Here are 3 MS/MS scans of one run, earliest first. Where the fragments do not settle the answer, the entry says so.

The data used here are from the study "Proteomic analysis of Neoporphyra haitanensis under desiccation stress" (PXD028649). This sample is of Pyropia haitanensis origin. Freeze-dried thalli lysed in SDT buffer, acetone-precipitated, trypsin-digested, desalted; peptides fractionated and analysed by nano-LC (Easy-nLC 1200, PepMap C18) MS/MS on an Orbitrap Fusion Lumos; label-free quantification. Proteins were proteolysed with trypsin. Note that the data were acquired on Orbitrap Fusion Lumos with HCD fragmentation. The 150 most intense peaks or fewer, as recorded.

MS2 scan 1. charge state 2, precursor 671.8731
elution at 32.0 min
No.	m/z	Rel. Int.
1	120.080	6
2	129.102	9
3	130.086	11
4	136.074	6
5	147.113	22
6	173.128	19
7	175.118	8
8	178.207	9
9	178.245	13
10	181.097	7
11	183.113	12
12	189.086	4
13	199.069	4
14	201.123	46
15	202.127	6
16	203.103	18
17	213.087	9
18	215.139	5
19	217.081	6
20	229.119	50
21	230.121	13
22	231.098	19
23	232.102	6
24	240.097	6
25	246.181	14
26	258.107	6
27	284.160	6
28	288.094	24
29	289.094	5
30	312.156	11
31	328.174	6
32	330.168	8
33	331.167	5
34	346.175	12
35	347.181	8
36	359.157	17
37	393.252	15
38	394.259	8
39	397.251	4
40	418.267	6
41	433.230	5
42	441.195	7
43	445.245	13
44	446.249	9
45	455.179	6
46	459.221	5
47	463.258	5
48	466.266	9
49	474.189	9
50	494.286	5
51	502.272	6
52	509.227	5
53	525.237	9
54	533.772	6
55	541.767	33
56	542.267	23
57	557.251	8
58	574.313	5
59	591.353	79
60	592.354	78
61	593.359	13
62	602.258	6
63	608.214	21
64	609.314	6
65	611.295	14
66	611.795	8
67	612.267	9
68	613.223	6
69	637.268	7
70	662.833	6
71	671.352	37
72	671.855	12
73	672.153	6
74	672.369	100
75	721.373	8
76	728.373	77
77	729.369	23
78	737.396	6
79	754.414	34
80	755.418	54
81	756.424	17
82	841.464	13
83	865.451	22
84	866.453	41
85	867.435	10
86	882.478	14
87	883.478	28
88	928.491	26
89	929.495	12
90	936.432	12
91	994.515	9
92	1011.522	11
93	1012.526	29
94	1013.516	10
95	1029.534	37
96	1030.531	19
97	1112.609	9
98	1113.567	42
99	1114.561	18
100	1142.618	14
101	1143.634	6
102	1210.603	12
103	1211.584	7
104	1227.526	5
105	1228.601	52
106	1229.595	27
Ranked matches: not identified

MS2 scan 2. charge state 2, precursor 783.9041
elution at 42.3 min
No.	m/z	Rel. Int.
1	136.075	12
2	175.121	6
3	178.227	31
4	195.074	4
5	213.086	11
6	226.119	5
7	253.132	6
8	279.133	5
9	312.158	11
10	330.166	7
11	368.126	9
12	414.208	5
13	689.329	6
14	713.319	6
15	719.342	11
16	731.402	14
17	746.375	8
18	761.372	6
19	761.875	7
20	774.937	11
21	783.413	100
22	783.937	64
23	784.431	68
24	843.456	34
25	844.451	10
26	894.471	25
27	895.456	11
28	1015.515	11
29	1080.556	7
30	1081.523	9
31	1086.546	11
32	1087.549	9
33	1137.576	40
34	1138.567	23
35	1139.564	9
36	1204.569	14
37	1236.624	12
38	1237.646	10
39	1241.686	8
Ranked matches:
1. ETVVGWYSTGPTIR via the M+1 peak (90%)
Identified fragments: 136.075 -> imm Y, 175.121 -> y_1, 213.086 -> b_2-H2O, 312.158 -> b_3-H2O, 330.166 -> b_3, 731.402 -> y_7, 894.471 -> y_8, 1080.556 -> y_9, 1137.576 -> y_10, 1236.624 -> y_11

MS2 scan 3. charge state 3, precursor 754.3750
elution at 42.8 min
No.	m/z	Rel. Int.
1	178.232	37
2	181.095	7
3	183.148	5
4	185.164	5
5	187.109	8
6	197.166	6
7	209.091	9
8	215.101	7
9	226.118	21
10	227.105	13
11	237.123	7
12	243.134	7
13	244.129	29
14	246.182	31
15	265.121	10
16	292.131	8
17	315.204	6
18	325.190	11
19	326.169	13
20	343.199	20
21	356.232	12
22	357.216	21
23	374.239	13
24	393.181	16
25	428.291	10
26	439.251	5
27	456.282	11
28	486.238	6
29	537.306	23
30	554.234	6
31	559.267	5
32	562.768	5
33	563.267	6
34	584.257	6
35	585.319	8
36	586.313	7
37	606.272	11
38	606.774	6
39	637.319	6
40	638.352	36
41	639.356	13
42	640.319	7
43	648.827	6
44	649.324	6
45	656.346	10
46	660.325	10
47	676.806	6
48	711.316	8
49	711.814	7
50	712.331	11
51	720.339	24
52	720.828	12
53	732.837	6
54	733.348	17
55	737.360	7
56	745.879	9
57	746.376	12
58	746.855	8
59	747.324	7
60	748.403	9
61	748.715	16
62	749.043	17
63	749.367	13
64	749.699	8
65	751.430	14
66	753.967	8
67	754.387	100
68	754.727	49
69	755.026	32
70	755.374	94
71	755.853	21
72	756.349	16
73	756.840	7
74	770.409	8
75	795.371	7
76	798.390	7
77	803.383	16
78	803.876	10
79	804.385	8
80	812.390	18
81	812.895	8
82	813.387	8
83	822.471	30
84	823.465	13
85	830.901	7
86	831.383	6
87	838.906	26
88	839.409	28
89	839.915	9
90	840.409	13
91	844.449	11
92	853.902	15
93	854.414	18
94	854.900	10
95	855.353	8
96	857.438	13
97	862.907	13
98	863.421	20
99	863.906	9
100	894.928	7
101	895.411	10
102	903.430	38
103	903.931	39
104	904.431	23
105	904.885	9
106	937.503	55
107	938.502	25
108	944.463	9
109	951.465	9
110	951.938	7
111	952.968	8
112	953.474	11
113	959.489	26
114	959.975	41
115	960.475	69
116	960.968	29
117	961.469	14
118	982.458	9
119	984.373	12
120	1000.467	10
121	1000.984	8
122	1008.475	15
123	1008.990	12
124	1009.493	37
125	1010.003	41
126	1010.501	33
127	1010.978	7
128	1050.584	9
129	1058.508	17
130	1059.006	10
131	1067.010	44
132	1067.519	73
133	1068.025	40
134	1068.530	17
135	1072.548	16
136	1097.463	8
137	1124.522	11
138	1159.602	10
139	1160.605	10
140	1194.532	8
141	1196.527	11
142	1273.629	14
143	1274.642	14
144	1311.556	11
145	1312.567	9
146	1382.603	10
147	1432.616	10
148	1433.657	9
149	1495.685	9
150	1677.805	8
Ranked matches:
1. KDVLEANSMNSIDAITYQVK with a sodium ion in place of a proton (+21.982 Da) (unlocalised) (90%)
Identified fragments: 187.109 -> DV-CO internal, 215.101 -> DV internal, 226.118 -> b_2-H2O, 227.105 -> b_2-NH3, 237.123 -> TY-CO internal, 243.134 -> LE internal, 244.129 -> b_2, 246.182 -> y_2, 265.121 -> TY internal, 292.131 -> YQ internal, 315.204 -> a_3, 325.190 -> b_3-H2O, 326.169 -> b_3-NH3, 343.199 -> b_3, 356.232 -> y_3-H2O, 357.216 -> y_3-NH3, 374.239 -> y_3, 393.181 -> TYQ internal, 439.251 -> b_4-NH3, 456.282 -> b_4, 486.238 -> b_9-NH3^2+, 537.306 -> y_4, 585.319 -> b_5, 637.319 -> y_11^2+, 638.352 -> y_5, 639.356 -> y_5 isotope, 711.316 -> b_13-H2O^2+, 711.814 -> b_13-H2O^2+ isotope, 720.339 -> b_13^2+, 737.360 -> y_13-H2O^2+, 746.855 -> b_14-H2O^2+, 747.324 -> b_14-NH3^2+, 748.715 -> parent-NH3^3+, 751.430 -> y_6, 770.409 -> b_7, 803.383 -> y_14^2+, 812.390 -> b_15^2+, 812.895 -> b_15^2+ isotope, 822.471 -> y_7, 838.906 -> y_15^2+, 839.409 -> y_15^2+ isotope, 839.915 -> y_15^2+ 2nd isotope, 840.409 -> y_15^2+ 3rd isotope, 853.902 -> b_16-H2O^2+, 854.414 -> b_16-NH3^2+, 857.438 -> b_8, 862.907 -> b_16^2+, 903.430 -> y_16^2+, 903.931 -> y_16^2+ isotope, 904.431 -> y_16^2+ 2nd isotope, 944.463 -> b_17^2+, 951.465 -> y_17-NH3^2+, 959.489 -> y_8, 959.975 -> y_17^2+, 960.475 -> y_17^2+ isotope, 960.968 -> y_17^2+ 2nd isotope, 961.469 -> y_17^2+ 3rd isotope, 1000.984 -> y_18-NH3^2+, 1008.475 -> b_18^2+, 1009.493 -> y_18^2+, 1010.003 -> y_18^2+ isotope, 1010.501 -> y_18^2+ 2nd isotope, 1058.508 -> y_19-NH3^2+, 1059.006 -> y_19-NH3^2+ isotope, 1067.010 -> y_19^2+, 1067.519 -> y_19^2+ isotope, 1068.025 -> y_19^2+ 2nd isotope, 1068.530 -> y_19^2+ 3rd isotope, 1072.548 -> y_9, 1159.602 -> y_10, 1160.605 -> y_10 isotope, 1273.629 -> y_11, 1274.642 -> y_11 isotope